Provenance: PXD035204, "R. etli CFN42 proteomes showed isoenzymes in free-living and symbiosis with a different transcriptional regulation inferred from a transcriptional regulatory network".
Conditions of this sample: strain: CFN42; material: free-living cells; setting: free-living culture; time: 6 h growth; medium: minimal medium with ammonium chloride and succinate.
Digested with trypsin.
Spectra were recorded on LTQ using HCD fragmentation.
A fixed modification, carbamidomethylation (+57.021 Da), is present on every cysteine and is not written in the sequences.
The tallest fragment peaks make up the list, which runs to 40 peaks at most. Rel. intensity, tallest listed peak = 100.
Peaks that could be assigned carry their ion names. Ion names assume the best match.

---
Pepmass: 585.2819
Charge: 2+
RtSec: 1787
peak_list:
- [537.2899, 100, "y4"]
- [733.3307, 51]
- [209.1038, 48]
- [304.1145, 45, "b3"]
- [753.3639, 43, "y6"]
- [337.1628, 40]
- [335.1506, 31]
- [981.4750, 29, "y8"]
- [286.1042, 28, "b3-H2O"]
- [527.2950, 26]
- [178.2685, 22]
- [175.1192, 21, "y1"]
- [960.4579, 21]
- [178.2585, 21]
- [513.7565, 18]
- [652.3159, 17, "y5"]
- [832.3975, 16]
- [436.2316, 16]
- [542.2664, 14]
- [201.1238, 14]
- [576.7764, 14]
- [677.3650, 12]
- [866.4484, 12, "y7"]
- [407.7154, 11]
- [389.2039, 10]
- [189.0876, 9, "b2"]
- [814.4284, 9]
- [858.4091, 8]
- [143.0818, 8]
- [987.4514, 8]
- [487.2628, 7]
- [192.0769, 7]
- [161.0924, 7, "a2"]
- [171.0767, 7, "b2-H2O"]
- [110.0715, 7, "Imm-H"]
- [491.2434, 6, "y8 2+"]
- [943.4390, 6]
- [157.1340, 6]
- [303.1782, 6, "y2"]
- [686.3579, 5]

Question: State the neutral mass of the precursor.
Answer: Taking the proton mass 1.00728 off the m/z and then multiplying by 2 gives 1168.549 Da.

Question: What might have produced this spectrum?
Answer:
#1 STDITDPHQR (confidence 99%)

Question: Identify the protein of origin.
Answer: Citrate synthase (gltA, Q2K8X4), residues 149 to 158.